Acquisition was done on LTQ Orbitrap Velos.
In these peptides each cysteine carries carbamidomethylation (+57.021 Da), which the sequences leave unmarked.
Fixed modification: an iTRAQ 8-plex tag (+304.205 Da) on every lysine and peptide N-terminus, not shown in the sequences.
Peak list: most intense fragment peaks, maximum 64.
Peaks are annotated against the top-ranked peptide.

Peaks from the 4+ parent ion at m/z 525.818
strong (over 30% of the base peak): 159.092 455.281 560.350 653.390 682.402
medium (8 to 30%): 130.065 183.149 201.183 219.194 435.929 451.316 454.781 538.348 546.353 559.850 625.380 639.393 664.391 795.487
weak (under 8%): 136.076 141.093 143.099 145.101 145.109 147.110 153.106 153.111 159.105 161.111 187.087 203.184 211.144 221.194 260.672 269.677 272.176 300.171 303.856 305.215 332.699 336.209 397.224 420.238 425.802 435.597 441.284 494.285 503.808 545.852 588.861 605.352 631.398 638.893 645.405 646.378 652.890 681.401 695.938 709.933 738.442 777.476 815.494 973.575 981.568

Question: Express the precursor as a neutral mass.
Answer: M = (m/z − 1.00728) × 4 = 2099.243 Da.

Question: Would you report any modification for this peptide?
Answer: No.

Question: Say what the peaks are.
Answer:
- 451.316: y1 +K
- 538.348: y2 +S
- 269.677: y2++
- 625.380: y3 +S
- 682.402: y4 +G
- 795.487: y5 +L
- 981.568: y6 +W
- 420.238: b1 +D
- 455.281: b3++ +GK
- 503.808: b4++ +P
- 560.350: b5++ +I
- 653.390: b6++ +W
- 709.933: b7++ +L
- 738.442: b8++ +G
- 260.672: y2-H2O++
- 664.391: y4-H2O
- 332.699: y4-H2O++
- 777.476: y5-H2O
- 183.149: internal PI-CO
- 211.144: internal PI
- 272.176: internal IW-CO
- 300.171: internal IW
- 397.224: internal PIW
- 159.092: imm. W
- 305.215: intact tag

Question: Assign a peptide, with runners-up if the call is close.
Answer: {"DGKPIWLGSSK": 0.99}

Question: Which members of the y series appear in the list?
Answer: y1, y2, y3, y4, y5 and y6.

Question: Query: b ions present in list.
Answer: b1, b3, b4, b5, b6, b7 and b8.